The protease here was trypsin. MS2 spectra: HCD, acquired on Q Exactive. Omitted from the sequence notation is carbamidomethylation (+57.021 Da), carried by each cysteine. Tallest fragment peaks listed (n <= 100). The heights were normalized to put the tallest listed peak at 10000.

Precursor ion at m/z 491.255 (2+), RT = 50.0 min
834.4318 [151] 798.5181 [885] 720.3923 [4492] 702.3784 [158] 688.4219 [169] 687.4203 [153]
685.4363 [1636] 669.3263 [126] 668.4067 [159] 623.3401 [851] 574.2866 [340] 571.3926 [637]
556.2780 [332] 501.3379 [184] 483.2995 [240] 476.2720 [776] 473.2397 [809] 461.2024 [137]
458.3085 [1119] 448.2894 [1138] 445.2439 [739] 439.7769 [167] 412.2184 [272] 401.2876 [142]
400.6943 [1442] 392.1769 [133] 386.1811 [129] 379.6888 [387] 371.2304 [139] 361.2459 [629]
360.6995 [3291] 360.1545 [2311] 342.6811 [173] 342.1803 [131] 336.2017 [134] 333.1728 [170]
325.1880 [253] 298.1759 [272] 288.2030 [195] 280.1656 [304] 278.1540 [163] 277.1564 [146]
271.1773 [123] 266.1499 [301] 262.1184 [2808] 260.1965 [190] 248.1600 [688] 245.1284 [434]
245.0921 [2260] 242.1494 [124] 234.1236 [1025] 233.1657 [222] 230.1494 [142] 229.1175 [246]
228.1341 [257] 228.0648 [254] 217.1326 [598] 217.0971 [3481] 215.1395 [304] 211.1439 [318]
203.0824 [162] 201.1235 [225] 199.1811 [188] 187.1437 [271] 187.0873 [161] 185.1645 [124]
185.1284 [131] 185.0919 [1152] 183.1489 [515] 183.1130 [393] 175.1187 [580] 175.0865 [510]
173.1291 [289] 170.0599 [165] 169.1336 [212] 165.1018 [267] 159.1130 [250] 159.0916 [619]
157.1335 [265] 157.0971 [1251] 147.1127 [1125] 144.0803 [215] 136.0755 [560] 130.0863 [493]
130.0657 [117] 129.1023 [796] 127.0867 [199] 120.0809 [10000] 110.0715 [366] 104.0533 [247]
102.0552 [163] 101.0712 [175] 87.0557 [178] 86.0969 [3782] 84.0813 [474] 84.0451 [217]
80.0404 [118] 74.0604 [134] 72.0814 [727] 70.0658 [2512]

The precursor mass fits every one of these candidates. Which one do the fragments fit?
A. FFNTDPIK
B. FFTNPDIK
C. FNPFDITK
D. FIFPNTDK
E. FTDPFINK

It is C, FNPFDITK.

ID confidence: 0.95
Ions assigned: 70.0658 (immonium P), 74.0604 (immonium T), 84.0813 (immonium K-NH3), 86.0969 (immonium L/I), 87.0557 (immonium N), 120.0809 (immonium F), 129.1023 (y1-H2O), 130.0863 (y1-NH3), 147.1127 (y1), 187.1437 (IT-CO internal), 201.1235 (DI-CO internal), 215.1395 (IT internal), 217.1326 (PF-CO internal), 229.1175 (DI internal), 230.1494 (y2-H2O), 234.1236 (a2), 245.0921 (b2-NH3), 245.1284 (PF internal), 248.1600 (y2), 262.1184 (b2), 360.1545 (PFD internal), 360.6995 (y6^2), 361.2459 (y3), 473.2397 (PFDI internal), 476.2720 (y4), 574.2866 (PFDIT internal), 623.3401 (y5), 702.3784 (y6-H2O), 720.3923 (y6), 834.4318 (y7)